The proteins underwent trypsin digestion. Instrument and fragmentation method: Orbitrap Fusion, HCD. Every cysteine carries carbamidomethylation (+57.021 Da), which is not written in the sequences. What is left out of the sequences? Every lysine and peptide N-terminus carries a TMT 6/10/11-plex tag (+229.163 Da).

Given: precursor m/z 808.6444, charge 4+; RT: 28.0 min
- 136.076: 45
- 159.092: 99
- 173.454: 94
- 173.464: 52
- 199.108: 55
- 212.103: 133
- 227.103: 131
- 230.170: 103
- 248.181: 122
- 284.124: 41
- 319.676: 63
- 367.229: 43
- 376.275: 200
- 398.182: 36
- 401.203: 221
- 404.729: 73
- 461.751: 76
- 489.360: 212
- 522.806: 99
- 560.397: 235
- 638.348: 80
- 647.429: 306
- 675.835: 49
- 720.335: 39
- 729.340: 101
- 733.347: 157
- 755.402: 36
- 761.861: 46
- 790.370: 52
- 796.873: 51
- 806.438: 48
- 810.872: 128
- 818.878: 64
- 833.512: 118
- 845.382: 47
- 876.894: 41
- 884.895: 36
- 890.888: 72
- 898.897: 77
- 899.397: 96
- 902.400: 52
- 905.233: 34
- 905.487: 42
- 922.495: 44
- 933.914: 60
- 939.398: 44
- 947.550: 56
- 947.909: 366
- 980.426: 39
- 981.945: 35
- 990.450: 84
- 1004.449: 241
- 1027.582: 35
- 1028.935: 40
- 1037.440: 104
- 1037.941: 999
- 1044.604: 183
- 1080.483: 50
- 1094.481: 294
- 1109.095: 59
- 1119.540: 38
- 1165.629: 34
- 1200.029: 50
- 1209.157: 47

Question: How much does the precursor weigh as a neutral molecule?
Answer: 3230.548 Da = 4 × (m/z − 1.00728).

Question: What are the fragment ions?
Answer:
1037.941 → b14++
647.429 → y4
1094.481 → b15++
560.397 → y3
489.360 → y2
376.275 → y1
1044.604 → y7
733.347 → b8++
212.103 → int PN
833.512 → y5
230.170 → whole tag
159.092 → imm. W
522.806 → y7++
899.397 → b12++ iso1
898.897 → b12++
818.878 → b11++
947.550 → y6
790.370 → b10++
1200.029 → b17++
675.835 → b7++
761.861 → b9++
136.076 → imm. Y
1028.935 → b14-H2O++
980.426 → b13++
398.182 → int PNW
1027.582 → y7-NH3

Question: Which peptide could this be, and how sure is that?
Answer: CESEEKEDGGGCYDIPNWSALK [almost certain, 99%]

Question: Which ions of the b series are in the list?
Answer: b7, b8, b9, b10, b11, b12, b13, b14, b15 and b17.

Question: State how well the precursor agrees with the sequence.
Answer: Theory gives m/z 808.6440; the error is then +0.5 ppm.